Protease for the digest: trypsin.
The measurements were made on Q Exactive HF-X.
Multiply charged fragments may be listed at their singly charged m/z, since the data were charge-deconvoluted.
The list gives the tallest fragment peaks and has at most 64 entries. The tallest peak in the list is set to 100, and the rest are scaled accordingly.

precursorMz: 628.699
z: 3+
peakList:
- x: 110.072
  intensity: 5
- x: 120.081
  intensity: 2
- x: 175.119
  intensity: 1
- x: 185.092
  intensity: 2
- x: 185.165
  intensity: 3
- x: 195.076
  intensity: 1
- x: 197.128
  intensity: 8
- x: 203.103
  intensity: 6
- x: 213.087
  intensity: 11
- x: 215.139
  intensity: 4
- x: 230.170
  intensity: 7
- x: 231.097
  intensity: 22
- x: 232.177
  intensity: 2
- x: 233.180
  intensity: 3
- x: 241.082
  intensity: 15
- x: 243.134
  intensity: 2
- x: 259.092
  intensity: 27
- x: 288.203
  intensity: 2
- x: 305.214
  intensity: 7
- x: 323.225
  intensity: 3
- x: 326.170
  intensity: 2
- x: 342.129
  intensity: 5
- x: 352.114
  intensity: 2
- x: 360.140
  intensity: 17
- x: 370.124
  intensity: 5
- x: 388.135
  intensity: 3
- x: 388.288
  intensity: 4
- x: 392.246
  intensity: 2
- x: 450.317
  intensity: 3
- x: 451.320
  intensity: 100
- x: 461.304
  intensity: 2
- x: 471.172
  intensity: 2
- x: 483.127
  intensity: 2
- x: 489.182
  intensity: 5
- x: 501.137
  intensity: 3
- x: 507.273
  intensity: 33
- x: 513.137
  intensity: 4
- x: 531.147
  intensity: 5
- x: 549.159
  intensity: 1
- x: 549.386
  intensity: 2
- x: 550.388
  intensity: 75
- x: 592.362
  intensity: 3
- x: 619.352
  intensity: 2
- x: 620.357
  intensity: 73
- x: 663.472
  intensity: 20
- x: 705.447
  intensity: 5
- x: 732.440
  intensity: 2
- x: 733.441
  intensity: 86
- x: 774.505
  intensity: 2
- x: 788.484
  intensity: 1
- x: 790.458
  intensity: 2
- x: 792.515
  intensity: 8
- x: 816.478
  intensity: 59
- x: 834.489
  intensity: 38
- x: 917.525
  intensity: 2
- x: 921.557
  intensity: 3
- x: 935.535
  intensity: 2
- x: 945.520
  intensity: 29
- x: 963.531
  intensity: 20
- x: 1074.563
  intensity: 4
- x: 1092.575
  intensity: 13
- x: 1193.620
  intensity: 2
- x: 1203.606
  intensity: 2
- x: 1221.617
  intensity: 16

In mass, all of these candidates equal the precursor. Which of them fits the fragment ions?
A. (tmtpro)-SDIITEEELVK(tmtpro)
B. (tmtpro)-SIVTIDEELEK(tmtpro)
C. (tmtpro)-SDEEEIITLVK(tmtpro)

Answer: A, (tmtpro)-SDIITEEELVK(tmtpro).

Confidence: near certain
Explained peaks:
451.320: y1
733.441: b4
550.388: y2
620.357: b3
816.478: b5-H2O
834.489: b5
507.273: b2
945.520: b6-H2O
259.092: internal-EE
231.097: internal-TE
663.472: y3
963.531: b6
360.140: internal-TEE
1221.617: b8
241.082: internal-EE-H2O
1092.575: b7
213.087: internal-TE-H2O
197.128: internal-IT-H2O
792.515: y4
305.214: intact tag
203.103: internal-TE-CO
342.129: internal-TEE-H2O
489.182: internal-TEEE
370.124: internal-EEE-H2O
705.447: a4
215.139: internal-IT
1074.563: b7-H2O
388.135: internal-EEE
921.557: y5
592.362: a3
392.246: b1
1203.606: b8-H2O
774.505: y4-H2O
935.535: a6
243.134: internal-EL
1193.620: a8